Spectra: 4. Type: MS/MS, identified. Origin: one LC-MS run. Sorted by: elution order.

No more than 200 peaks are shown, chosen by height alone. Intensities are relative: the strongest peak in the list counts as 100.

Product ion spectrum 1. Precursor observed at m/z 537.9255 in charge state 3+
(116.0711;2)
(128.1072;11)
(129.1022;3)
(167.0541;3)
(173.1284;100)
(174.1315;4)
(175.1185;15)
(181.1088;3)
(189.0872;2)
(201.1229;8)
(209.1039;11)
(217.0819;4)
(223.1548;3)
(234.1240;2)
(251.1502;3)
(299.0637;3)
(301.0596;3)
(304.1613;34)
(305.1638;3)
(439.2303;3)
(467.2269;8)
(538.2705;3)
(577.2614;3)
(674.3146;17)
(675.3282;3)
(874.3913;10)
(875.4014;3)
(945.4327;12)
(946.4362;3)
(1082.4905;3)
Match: SISEIHAAEPSADER [0.99]
Monoisotopic mass: 1610.7536 Da; Intensity explained: 87%; Bond coverage: 8 of 14; Stretches of unproven order: S1-I2, S3-I5, A8-E9, S11-D13
Interpreted peaks: 175.1185 y1, 304.1613 y2, 577.2614 y5, 674.3146 y6, 874.3913 y8, 945.4327 y9, 1082.4905 y10, 201.1229 b2, 173.1284 a2, 181.1088 internal HA-CO, 189.0872 internal SE-CO, 209.1039 internal HA, 217.0819 internal SE, 223.1548 internal IH-CO, 251.1502 internal IH, 467.2269 internal SEIH, 174.1315 a2 iso1, 305.1638 y2 iso1, 875.4014 y8 iso1, 946.4362 y9 iso1

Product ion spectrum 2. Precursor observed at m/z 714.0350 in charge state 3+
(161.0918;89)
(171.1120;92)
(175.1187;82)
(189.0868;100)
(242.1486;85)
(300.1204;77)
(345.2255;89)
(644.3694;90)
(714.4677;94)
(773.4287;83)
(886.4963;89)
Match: TSEYSAHHLQVLEGLEAVR with an M+1 precursor [0.90]
Monoisotopic mass: 2138.0756 Da; Intensity explained: 90%; Bond coverage: 6 of 18; Stretches of unproven order: T1-S2, E3-V11, G14-E16, A17-V18
Interpreted peaks: 175.1187 y1, 345.2255 y3, 644.3694 y6, 773.4287 y7, 886.4963 y8, 189.0868 b2, 300.1204 b3-H2O, 161.0918 a2, 171.1120 internal GL, 242.1486 internal LQ

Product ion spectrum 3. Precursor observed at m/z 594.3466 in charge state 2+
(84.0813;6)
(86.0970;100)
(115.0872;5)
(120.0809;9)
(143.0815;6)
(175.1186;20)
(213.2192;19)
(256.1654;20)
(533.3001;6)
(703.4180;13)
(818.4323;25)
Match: AALIDGIVTASR with an M+1 precursor [0.99]
Monoisotopic mass: 1185.6717 Da; Intensity explained: 85%; Bond coverage: 6 of 11; Stretches of unproven order: G6-I7, V8-S11
Interpreted peaks: 175.1186 y1, 533.3001 y5, 703.4180 y7, 818.4323 y8, 143.0815 b2, 256.1654 b3, 115.0872 a2, 86.0970 imm(L/I)

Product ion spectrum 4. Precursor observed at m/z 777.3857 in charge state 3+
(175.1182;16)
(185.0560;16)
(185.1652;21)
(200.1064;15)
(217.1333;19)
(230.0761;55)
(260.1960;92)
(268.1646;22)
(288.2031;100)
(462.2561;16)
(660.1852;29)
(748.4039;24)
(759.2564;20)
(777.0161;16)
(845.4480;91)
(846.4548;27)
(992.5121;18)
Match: DAKHEDGSVEVGIFPPFTDIR with an M+1 precursor [0.90]
Monoisotopic mass: 2328.1386 Da; Intensity explained: 46%; Bond coverage: 5 of 20; Stretches of unproven order: D1-I13, P16-D19
Interpreted peaks: 175.1182 y1, 288.2031 y2, 748.4039 y6, 845.4480 y7, 992.5121 y8, 846.4548 y7 iso1

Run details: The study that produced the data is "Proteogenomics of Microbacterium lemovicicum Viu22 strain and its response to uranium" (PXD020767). Organism(s): Microbacterium sp. LEw-1055. Recorded for this sample: strain: Viu22. Proteins were cut into peptides with trypsin. Measured on Q Exactive HF.